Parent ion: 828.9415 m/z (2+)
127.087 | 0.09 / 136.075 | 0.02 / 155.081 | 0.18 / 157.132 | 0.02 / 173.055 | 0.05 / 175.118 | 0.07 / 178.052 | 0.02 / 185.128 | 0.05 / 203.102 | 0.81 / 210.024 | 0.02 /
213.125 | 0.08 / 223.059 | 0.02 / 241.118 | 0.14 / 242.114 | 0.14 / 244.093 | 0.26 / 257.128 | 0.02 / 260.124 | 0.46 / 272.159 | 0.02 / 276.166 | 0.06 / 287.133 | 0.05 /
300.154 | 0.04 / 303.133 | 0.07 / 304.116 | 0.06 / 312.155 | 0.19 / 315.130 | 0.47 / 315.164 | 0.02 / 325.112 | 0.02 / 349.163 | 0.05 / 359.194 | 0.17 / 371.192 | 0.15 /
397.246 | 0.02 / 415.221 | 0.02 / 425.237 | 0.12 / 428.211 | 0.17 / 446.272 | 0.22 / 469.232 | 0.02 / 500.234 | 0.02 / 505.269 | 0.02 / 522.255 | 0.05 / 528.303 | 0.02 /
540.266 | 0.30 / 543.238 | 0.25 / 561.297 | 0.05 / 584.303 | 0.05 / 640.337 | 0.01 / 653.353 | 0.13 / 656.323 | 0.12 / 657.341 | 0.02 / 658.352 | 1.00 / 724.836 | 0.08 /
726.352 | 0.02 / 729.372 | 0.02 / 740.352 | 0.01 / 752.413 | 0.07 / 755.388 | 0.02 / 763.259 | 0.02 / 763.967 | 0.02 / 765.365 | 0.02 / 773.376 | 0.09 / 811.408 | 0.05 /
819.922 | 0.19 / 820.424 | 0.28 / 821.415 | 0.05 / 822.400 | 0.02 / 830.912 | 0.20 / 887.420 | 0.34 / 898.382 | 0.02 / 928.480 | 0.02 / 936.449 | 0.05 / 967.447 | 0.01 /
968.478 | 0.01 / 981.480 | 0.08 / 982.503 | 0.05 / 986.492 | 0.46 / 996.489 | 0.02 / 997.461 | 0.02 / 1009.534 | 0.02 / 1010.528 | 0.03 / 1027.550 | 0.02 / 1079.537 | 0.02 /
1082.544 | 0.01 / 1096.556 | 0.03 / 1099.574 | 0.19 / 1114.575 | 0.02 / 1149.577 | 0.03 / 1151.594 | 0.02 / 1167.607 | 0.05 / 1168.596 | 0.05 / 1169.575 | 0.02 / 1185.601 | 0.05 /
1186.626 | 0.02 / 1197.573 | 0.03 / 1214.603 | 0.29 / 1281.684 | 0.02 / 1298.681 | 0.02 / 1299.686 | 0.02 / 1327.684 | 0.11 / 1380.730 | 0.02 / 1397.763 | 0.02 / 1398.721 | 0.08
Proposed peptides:
1) LATELGQNTVSAIVGPS, very strong, 99%
Modifications: none
Molecular formula: C71H121N19O26
Mass error: -2.8 ppm
Explained intensity: 26%
Backbone bonds with an ion: 10 of 16
Protein: Phycobilisome 32.1 kDa linker polypeptide, phycocyanin-associated, rod 1 (cpcC1, P73203)
Protein's organism: Synechocystis sp.
Cleavage: one end was not made by the enzyme
Order not shown by the fragments: L1-A2, T3-E4, G6-T9, P16-S17
Explained peaks:
a2+	157.132
b2+	185.128
y2+	203.102
y3-H2O+	242.114
y3+	260.124
SAI internal	272.159
ELG internal	300.154
NTV internal	315.164
y4+	359.194
b4+	415.221
ELGQ internal	428.211
b5+	528.303
precursor-NH3++	820.424
b9+	928.480
b10-H2O+	1009.534
b10-NH3+	1010.528
b10+	1027.550
b11-H2O+	1096.556
b11+	1114.575
b12-H2O+	1167.607
b12-NH3+	1168.596
b12+	1185.601
b13-NH3+	1281.684
b13+	1298.681
b13+ M+1	1299.686
b14-NH3+	1380.730
b14+	1397.763

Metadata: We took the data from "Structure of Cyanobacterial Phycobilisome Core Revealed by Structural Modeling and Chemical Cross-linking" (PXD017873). The sample under study is from Synechocystis sp. PCC 6803 substr. GT-S. The digest was prepared with trypsin. Data acquired on Q Exactive HF.